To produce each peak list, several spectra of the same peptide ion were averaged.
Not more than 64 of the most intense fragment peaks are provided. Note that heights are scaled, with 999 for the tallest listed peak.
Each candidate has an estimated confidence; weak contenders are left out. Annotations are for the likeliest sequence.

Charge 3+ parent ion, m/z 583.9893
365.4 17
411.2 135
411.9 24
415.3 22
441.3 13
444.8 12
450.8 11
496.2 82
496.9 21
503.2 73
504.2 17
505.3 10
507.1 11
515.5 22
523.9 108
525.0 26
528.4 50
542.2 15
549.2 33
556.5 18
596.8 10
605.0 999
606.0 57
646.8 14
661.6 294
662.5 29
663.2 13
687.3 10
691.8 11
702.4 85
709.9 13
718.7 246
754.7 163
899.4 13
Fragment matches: 528.4 is y5, 605.0 is y11(2+), 661.6 is y12(2+) +I, 718.7 is y13(2+) +D, 754.7 is y14(2+) +A, 411.2 is b4-H2O
Proposed peptides:
#1 ELADIPVLHAYPVGQK, probability 0.99
Mods: none
Elemental formula: C81H128N20O23
Backbone bonds with an ion: 5 of 15
Order taken from the database: E1-L2, P6-Y11, P12-K16

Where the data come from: This one is from Escherichia coli. Ions fragmented via CID. The fragment scans are low resolution (about ±0.5 m/z).